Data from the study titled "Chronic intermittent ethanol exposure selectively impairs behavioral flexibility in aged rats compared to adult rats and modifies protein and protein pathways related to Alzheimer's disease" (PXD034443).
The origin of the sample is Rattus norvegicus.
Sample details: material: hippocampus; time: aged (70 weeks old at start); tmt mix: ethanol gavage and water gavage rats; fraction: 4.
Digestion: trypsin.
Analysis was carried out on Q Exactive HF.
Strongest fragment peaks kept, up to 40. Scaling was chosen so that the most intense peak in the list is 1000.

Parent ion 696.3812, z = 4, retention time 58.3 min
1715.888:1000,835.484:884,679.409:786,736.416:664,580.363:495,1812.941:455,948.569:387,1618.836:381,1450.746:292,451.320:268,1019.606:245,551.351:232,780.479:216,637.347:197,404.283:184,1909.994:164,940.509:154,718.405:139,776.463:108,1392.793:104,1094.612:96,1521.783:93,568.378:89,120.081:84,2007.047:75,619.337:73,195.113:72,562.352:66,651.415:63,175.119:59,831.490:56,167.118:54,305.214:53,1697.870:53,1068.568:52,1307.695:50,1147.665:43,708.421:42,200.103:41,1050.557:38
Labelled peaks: y1 175.119, y7 1094.612, y11 1450.746, y12 1521.783, y13 1618.836, y14 1715.888, y15 1812.941, y16 1909.994, y17 2007.047, b1 404.283, b2 551.351, b3 679.409, b4 776.463, y14-H2O 1697.870, a3 651.415, PP-CO internal 167.118, PP internal 195.113, EK[TMTpro] internal 562.352, immonium F 120.081, whole tag 305.214
Proposed sequence: [TMTpro]-VFQPPPPPPAPSGDAATEK[TMTpro]DR, 99%
PTMs: a TMTpro tag on the N-terminus and a TMTpro tag on K19 | Formula: C113[13C]14H198N28[15N]4O37 | Calculated mass: 2781.4947 Da | Precursor error: +0.4 ppm | Backbone bonds with an ion: 12 of 20 | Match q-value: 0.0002 | Precursor neutral mass: 2781.496 Da | Stretches of unproven order: P11-D14, A15-D20
Apparently also in the isolation window: [TMTpro]-SSGTVVLAQC[Carbamidomethyl]TVEK[TMTpro] (3+, m/z 696.39): y1 451.320, y2 580.363, b4 637.347, b5 736.416, y4 780.479, b6 835.484, y5 940.509, b7 948.569, b8 1019.606, y6 1068.568, b9 1147.665, b10 1307.695